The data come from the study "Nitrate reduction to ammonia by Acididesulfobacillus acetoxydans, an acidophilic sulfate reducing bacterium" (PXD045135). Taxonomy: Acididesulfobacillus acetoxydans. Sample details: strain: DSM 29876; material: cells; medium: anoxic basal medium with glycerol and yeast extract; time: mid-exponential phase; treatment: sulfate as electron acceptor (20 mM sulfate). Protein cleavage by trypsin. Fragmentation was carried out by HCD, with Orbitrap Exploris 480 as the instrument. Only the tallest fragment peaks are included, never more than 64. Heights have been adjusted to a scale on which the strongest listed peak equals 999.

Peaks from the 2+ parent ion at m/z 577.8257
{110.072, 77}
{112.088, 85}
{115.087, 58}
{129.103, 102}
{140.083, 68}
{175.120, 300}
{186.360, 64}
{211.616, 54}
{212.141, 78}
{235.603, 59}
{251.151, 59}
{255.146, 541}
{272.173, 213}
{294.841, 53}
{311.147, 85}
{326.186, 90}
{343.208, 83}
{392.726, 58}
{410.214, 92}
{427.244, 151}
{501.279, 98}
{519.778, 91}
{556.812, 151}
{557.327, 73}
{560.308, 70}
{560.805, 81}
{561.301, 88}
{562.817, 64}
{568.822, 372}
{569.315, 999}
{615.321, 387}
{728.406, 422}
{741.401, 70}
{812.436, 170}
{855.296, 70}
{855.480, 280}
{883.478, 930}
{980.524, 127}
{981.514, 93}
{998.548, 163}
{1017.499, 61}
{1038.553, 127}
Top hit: VGNRINSAAPR
Estimated probability: 99%
Calculated monoisotopic mass: 1153.6316 Da
Precursor error: +4.5 ppm
Matched intensity: 81%
Source protein: CaiB/baiF CoA-transferase protein C7orf10 homolog (DEACI_1916, A0A8S0WFQ5)
Location: 228-238
Taxon: Acididesulfobacillus acetoxydans
Measured neutral mass: 1153.637 Da
Residues whose order the peaks leave open: V1-G2, N3-R4
Identified fragments: 569.315 = prec-NH3++, 883.478 = b9, 255.146 = y2-NH3, 728.406 = y7, 615.321 = y6, 568.822 = prec-H2O++, 175.120 = y1, 855.480 = a9, 272.173 = y2, 812.436 = b8, 998.548 = y9, 427.244 = b4, 980.524 = b10, 1038.553 = y10-NH3, 129.103 = a2, 501.279 = y5, 981.514 = y9-NH3, 410.214 = b4-NH3, 519.778 = y10-NH3++, 326.186 = y3-NH3, 112.088 = R-NH3 immonium, 343.208 = y3, 741.401 = b7